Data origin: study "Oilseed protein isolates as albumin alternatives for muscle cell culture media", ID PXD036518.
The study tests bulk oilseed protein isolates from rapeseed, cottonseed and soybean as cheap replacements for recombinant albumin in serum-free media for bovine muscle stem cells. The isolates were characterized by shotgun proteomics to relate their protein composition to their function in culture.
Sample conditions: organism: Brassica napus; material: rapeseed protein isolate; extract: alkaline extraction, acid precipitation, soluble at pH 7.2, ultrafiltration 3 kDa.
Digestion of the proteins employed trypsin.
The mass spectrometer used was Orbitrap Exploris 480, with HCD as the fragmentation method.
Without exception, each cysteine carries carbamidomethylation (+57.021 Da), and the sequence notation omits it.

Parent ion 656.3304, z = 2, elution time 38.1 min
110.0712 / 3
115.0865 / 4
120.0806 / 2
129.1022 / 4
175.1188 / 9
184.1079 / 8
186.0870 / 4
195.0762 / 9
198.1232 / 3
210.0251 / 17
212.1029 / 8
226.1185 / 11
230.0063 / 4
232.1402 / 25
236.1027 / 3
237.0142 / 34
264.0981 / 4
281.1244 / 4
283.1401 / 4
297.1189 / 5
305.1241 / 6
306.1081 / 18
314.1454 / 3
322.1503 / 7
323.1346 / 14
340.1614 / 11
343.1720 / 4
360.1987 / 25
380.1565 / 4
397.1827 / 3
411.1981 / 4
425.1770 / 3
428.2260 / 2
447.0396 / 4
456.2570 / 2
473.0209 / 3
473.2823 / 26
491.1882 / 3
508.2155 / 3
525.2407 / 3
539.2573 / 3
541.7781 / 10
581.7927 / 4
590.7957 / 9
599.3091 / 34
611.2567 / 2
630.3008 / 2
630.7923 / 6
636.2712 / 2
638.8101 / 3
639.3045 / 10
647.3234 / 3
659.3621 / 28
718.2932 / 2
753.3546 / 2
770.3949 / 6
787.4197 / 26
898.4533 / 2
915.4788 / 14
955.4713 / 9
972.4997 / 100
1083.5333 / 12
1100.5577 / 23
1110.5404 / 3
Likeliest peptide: NPQGQQWLQGR
Estimated probability: 0.99
Mods: none; Elemental formula: C56H86N20O17; Calculated mass: 1310.6480 Da; Mass error: -1.3 ppm; Intensity explained: 74%; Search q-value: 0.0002; Precursor neutral mass: 1310.646 Da
Peak annotations:
175.1188 → y(1)
232.1402 → y(2)
360.1987 → y(3)
473.2823 → y(4)
659.3621 → y(5)
787.4197 → y(6)
915.4788 → y(7)
972.4997 → y(8)
1100.5577 → y(9)
599.3091 → y(10)++
212.1029 → b(2)
340.1614 → b(3)
397.1827 → b(4)
525.2407 → b(5)
343.1720 → y(3)-NH3
456.2570 → y(4)-NH3
770.3949 → y(6)-NH3
898.4533 → y(7)-NH3
955.4713 → y(8)-NH3
1083.5333 → y(9)-NH3
590.7957 → y(10)-NH3++
195.0762 → b(2)-NH3
322.1503 → b(3)-H2O
323.1346 → b(3)-NH3
380.1565 → b(4)-NH3
508.2155 → b(5)-NH3
636.2712 → b(6)-NH3
184.1079 → a(2)
647.3234 → p-H2O++
186.0870 → internal QG
198.1232 → internal PQ-CO
226.1185 → internal PQ
283.1401 → internal PQG
314.1454 → internal QGQ
411.1981 → internal PQGQ
428.2260 → internal QWL
539.2573 → internal PQGQQ